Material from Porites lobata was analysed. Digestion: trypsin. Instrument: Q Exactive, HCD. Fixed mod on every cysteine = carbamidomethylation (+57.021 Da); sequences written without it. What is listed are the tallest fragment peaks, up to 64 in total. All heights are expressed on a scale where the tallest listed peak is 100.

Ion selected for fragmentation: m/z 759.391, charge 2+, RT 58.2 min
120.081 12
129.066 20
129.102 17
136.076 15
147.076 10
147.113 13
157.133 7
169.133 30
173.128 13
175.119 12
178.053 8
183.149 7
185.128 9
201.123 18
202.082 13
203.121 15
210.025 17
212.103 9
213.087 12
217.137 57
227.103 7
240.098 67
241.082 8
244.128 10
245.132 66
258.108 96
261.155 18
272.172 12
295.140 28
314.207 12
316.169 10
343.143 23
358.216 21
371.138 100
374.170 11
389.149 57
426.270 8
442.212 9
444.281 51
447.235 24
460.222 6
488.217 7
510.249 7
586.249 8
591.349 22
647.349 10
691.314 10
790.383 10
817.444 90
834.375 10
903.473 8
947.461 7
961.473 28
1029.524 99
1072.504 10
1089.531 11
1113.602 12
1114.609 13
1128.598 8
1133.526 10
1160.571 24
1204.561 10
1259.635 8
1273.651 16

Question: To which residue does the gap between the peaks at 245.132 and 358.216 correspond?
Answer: The two peaks differ by 113.084; this matches leucine or isoleucine (L/I), residue mass 113.084.

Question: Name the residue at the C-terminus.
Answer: Lysine, K.

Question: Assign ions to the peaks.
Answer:
- 147.113: y1 +K
- 261.155: y2 +N
- 447.235: y3 +W
- 647.349: y5 +SI
- 961.473: y8 +GQE
- 1089.531: y9 +Q
- 1160.571: y10 +A
- 1273.651: y11 +L
- 245.132: b2 +IM
- 358.216: b3 +L
- 129.102: y1-H2O
- 244.128: y2-NH3
- 1072.504: y9-NH3
- 217.137: a2
- 316.169: int. MLA

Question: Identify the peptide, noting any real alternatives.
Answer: IMLAQGQESIWNK, 0.99

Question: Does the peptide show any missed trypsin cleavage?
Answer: Zero.